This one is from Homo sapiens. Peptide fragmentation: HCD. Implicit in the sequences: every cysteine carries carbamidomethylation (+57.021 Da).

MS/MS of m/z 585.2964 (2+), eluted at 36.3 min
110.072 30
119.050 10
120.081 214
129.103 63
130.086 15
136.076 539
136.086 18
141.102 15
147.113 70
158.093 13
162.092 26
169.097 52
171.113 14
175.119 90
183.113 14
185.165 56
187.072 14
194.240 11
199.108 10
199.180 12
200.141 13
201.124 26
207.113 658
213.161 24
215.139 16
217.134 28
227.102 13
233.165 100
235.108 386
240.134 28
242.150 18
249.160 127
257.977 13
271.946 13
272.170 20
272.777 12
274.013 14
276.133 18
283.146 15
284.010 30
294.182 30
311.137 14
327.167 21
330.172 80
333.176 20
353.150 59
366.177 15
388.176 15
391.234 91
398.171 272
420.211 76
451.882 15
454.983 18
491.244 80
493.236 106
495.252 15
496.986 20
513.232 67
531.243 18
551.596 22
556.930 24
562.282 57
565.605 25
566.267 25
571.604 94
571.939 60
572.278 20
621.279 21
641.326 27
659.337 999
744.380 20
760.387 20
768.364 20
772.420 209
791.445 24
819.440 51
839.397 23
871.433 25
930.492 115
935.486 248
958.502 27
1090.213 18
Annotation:
147.113	y1
333.176	y3
420.211	y4
491.244	y5
562.282	y6
659.337	y7
330.172	y7^2
772.420	y8
935.486	y9
235.108	b2
398.171	b3
129.103	y1-18
130.086	y1-17
641.326	y7-18
207.113	a2
141.102	internal PA-28
169.097	internal PA
187.072	internal GE
240.134	internal PAA
283.146	internal FY-28
311.137	internal FY
327.167	internal PAAS
513.232	internal PAASGE
120.081	F immonium
136.076	Y immonium
First choice: SFYLPAASGEK
Match probability: 99%
Modified residues: none; Monoisotopic mass: 1168.5764 Da; Share of listed intensity explained: 70%; Bond coverage: 8 of 10; Taxon: Homo sapiens; Observed mass: 1168.578 Da; Residues whose order the peaks leave open: S1-F2, G9-E10